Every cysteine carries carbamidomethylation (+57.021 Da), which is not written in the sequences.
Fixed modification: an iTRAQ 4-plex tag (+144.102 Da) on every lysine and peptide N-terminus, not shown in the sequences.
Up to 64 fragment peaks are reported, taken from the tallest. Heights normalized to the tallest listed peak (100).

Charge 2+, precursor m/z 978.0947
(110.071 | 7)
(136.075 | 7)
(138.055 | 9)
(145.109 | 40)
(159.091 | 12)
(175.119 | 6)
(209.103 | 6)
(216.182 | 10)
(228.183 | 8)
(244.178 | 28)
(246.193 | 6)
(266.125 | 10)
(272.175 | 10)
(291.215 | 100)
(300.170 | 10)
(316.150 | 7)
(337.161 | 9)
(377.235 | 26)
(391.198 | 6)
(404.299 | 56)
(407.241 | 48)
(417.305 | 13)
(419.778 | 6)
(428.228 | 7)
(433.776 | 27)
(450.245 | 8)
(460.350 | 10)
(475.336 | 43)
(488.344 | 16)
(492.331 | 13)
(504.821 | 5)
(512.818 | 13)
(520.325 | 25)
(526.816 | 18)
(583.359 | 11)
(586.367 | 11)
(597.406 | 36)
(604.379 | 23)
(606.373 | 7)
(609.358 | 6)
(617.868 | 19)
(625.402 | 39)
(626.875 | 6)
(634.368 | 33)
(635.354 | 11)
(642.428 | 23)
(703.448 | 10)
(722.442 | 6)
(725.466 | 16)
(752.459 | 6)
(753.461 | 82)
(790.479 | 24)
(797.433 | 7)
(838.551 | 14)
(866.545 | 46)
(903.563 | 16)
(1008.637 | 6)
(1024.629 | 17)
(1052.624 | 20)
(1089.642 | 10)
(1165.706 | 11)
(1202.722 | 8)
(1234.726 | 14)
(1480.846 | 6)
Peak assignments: y1 (291.215), y2 (404.299), y3 (475.336), y4 (604.379), y5 (703.448), y6 (790.479), y7 (903.563), y8 (1089.642), y9 (1202.722), b1 (417.305), b2 (488.344), b3 (625.402), b4 (753.461), b5 (866.545), b6 (1052.624), b6²⁺ (526.816), b7 (1165.706), b7²⁺ (583.359), b8²⁺ (626.875), b10 (1480.846), y4-H2O (586.367), b8-H2O (1234.726), b8-H2O²⁺ (617.868), a2 (460.350), a3 (597.406), a4 (725.466), a5 (838.551), a6 (1024.629), internal AH (209.103), internal HQ (266.125), internal LW-CO (272.175), internal LW (300.170), internal SVE (316.150), internal AHQ (337.161), internal QLW (428.228), internal AHQL (450.245), immonium H (110.071), immonium W (159.091), tag ion (145.109)
Best hit: KAHQLWLSVEALK
P(correct): 0.99
Other possibilities: none close
Theoretical neutral mass: 1954.1729 Da
Mass error: +1.0 ppm
Bonds covered: 12 of 12
Organism: Mus musculus
Stretches of unproven order: none

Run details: The material is from Mus musculus. The sample: material: sperm; itraq mix: Cmtm4 knockout and wild type. The digest was prepared with trypsin. Acquisition instrument: Q Exactive.